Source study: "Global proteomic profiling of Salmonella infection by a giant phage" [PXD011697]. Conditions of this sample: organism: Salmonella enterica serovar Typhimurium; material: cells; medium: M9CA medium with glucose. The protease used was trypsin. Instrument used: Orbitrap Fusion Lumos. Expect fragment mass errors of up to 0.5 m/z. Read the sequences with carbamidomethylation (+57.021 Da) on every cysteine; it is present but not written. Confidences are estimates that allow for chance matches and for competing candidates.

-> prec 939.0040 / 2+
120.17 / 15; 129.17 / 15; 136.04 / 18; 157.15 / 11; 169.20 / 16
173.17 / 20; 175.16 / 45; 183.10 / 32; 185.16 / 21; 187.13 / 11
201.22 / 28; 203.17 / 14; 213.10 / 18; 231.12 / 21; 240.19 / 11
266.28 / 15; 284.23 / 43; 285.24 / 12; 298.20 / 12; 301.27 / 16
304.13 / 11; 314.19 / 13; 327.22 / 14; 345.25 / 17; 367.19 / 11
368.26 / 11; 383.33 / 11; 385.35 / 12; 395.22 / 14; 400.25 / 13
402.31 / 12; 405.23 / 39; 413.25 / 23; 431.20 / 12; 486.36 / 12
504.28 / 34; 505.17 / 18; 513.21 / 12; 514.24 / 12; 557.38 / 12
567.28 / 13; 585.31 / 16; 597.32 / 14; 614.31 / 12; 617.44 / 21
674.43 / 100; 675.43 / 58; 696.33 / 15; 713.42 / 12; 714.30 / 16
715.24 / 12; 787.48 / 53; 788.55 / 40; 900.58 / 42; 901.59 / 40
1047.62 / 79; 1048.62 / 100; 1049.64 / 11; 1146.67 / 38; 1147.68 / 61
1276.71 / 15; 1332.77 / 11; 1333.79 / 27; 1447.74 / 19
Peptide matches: {"VTTENGEVFLLGLVTER": "99%"}
Molecular formula: C83H137N21O28 | Calculated mass: 1875.9942 Da | Precursor error: -0.4 ppm | Explained intensity: 50% | Backbone bonds with an ion: 13 of 16 | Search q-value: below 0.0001
Labelled peaks:
imm(F): 120.17
y1-H2O: 157.15
a2: 173.17
y1: 175.16
b2-H2O: 183.10
b2: 201.22
b3-H2O: 284.23
y2: 304.13
y3: 405.23
b4-H2O: 413.25
b4: 431.20
y4-H2O: 486.36
y4: 504.28
b6-NH3: 585.31
y5: 617.44
y6: 674.43
y6 isotope: 675.43
b7-H2O: 713.42
b7-NH3: 714.30
y7: 787.48
y8: 900.58
y9: 1047.62
y10: 1146.67
y12: 1332.77